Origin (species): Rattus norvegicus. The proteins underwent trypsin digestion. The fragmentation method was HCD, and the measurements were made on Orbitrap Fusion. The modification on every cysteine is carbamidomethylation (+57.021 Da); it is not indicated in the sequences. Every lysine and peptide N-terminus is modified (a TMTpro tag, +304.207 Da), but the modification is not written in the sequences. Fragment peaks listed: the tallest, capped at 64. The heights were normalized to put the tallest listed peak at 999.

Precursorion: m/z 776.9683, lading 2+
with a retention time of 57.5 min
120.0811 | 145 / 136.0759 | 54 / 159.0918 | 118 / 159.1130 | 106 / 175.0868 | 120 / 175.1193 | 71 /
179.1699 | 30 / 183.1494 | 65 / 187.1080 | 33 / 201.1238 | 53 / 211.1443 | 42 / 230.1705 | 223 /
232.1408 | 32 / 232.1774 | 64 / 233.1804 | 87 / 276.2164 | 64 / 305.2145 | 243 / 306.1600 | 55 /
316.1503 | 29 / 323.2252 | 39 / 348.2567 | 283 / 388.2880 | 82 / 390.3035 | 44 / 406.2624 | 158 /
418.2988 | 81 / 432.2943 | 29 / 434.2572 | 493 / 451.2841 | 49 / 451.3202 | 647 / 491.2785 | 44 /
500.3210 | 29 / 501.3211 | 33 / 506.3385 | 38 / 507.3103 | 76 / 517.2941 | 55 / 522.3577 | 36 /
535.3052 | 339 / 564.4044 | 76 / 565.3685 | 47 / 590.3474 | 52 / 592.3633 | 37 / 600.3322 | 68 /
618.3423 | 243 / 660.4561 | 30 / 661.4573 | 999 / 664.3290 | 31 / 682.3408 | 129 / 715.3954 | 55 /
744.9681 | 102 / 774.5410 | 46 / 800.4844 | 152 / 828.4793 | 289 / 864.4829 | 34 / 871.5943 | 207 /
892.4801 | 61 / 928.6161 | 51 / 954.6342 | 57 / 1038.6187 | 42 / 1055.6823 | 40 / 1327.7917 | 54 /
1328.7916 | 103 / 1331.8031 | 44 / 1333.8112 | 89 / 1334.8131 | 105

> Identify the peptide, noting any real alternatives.
ETM[+15.9949]PLPLK
Chance of being right: 99%

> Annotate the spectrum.
661.46  y3
451.32  y1
434.26  b1
535.31  b2
828.48  b5-CH4SO
305.21  intact tag
618.34  b3-CH4SO
871.59  y5
406.26  a1
682.34  b3
744.97  precursor-CH4SO 2+
564.40  y2
507.31  a2
183.15  PL-CO internal
892.48  b5
954.63  y6-CH4SO
715.40  b4-CH4SO
517.29  b2-H2O
774.54  y4
211.14  PL internal
1038.62  b7-CH4SO
1055.68  y7-CH4SO
864.48  a5
664.33  b3-H2O

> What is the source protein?
Regulator of G-protein signaling 7-binding protein (Rgs7bp, Q5FVH8), residues 218 to 225.

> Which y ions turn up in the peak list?
y1, y2, y3, y4 and y5.

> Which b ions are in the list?
b1, b2, b3 and b5.

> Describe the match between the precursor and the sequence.
Calculated m/z 776.9668 implies an error of +1.9 ppm.